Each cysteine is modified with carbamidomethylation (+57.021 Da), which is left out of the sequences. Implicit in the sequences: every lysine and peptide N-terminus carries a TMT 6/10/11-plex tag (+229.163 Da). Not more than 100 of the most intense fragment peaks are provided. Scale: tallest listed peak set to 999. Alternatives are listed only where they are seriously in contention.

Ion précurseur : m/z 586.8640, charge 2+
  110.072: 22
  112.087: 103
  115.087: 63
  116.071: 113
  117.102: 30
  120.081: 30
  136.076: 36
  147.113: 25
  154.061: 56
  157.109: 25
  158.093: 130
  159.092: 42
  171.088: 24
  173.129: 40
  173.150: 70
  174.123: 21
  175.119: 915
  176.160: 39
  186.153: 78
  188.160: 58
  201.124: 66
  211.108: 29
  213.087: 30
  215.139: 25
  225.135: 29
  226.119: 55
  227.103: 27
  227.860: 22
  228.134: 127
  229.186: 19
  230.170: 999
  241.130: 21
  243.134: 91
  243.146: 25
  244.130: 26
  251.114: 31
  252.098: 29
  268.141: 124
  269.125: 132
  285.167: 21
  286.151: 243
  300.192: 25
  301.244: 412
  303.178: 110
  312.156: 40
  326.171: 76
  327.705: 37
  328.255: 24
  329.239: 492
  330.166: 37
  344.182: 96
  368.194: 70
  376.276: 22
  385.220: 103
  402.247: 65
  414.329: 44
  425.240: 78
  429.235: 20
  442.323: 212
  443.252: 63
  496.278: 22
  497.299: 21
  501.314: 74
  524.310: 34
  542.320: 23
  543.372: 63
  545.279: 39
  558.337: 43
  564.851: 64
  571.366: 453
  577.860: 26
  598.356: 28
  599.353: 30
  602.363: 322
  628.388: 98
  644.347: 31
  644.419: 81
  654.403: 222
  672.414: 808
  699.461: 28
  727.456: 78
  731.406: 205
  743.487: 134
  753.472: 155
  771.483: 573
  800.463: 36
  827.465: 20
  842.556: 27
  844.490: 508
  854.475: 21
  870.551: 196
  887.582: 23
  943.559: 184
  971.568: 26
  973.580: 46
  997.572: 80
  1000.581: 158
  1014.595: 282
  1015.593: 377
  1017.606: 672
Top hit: VIETVVQR (99%)
PTMs: only the fixed ones | Precursor mass error: +0.6 ppm | Bonds covered: 7 of 7 | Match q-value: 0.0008 | Species: Drosophila melanogaster
Fragment matches:
112.09 → immonium R-NH3
157.11 → y(1)-H2O
158.09 → y(1)-NH3
173.13 → internal TV-CO
175.12 → y(1)
201.12 → internal TV
215.14 → internal IE-CO
228.13 → internal VQ
230.17 → tag ion
243.13 → internal IE
285.17 → y(2)-H2O
286.15 → y(2)-NH3
300.19 → internal TVV
301.24 → a(1)
303.18 → y(2)
312.16 → internal ETV-H2O
326.17 → internal IET-H2O
329.24 → b(1)
330.17 → internal ETV
344.18 → internal IET
385.22 → y(3)-NH3
402.25 → y(3)
414.33 → a(2)
429.24 → internal ETVV
442.32 → b(2)
443.25 → internal IETV
501.31 → y(4)
543.37 → a(3)
571.37 → b(3)
577.86 → p-H2O^2
602.36 → y(5)
644.42 → a(4)
654.40 → b(4)-H2O
672.41 → b(4)
731.41 → y(6)
743.49 → a(5)
753.47 → b(5)-H2O
771.48 → b(5)
827.47 → y(7)-NH3
842.56 → a(6)
844.49 → y(7)
870.55 → b(6)

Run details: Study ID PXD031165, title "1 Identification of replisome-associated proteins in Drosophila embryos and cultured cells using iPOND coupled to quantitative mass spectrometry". Species of origin: Drosophila melanogaster. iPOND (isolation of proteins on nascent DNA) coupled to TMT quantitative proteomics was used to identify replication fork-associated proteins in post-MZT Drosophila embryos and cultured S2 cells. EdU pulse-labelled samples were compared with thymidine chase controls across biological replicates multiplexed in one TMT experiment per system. Conditions of this sample: extract: iPOND streptavidin pull-down of EdU-labelled nascent chromatin; multiplexed conditions: EdU pulse and thymidine chase replicates. Proteins were proteolysed with trypsin. Precursors were fragmented using HCD.